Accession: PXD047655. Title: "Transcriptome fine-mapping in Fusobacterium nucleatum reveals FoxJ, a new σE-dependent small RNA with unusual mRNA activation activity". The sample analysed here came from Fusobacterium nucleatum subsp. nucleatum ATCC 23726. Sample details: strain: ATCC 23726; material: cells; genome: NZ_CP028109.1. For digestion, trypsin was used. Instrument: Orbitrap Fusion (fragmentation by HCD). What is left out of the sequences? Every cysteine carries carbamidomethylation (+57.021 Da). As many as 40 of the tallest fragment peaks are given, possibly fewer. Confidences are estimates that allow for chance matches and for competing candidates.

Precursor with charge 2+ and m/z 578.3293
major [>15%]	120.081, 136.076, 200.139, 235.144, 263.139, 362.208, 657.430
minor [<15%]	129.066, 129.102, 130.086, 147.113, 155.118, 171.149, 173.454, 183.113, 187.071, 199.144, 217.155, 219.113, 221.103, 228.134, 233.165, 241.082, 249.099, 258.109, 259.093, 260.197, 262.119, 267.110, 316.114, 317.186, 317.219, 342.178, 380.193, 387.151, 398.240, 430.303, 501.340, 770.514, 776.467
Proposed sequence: EHLAIFNAIK, probability 90%
PTMs: none
Molecular formula: C54H86N14O14
Calculated mass: 1154.6448 Da
Precursor mass error: -0.6 ppm
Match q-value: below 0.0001
Protein: FCD domain protein (HMPREF0397_1554, D5REB9)
Protein positions: 189-198
Species: Fusobacterium nucleatum
Stretches of unproven order: E1-H2, A4-A8
Peak assignments: 147.11 [y1] | 260.20 [y2] | 776.47 [y7] | 267.11 [b2] | 380.19 [b3] | 129.10 [y1-18] | 130.09 [y1-17] | 249.10 [b2-18] | 120.08 [immonium F]
Apparently also in the isolation window: AGEEIGVALGIK, 2+, precursor 578.83. Ions: 129.07 [b2] | 258.11 [b3] | 317.22 [y3] | 387.15 [b4] | 430.30 [y4] | 501.34 [y5] | 657.43 [y7] | 770.51 [y8]